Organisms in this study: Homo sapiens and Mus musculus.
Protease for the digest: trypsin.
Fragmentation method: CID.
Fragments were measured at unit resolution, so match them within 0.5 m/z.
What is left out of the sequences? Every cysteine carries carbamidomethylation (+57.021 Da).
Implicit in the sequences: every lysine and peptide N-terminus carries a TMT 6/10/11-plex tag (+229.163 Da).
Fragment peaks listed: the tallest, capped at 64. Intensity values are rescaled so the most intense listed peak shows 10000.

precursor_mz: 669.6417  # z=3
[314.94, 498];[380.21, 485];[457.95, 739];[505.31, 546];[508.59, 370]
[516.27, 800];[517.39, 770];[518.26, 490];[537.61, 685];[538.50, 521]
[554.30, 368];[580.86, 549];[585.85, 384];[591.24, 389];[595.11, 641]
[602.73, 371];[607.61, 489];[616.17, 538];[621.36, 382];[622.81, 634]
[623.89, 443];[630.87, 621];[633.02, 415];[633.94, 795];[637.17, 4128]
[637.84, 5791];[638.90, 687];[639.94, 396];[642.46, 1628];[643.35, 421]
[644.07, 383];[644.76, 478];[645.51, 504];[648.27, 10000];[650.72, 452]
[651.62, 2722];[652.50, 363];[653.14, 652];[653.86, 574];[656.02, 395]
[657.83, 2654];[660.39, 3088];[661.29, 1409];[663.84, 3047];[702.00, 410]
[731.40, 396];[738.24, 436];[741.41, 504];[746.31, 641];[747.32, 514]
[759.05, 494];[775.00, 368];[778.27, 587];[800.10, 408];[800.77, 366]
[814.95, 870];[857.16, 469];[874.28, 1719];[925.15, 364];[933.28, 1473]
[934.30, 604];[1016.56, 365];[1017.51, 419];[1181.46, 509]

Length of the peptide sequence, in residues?
Number of residues: 15.

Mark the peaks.
516.27 -> y4, 874.28 -> y7 +DNE, 537.61 -> y9++ +TV, 595.11 -> y10++ +D, 731.40 -> b4, 933.28 -> b6 +SD, 814.95 -> b12++, 663.84 -> parent-H2O+++, 934.30 -> b6 isotope

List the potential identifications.
VEWSSDTVDNEHM[Oxidation]GR (99%)

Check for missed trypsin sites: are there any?
No missed cleavages.

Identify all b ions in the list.
b4, b6 and b12.

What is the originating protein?
E3 ubiquitin-protein ligase PPP1R11 (Ppp1r11, Q8K1L5, Mus musculus), residues 46 to 60.

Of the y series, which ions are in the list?
y4, y7, y9 and y10.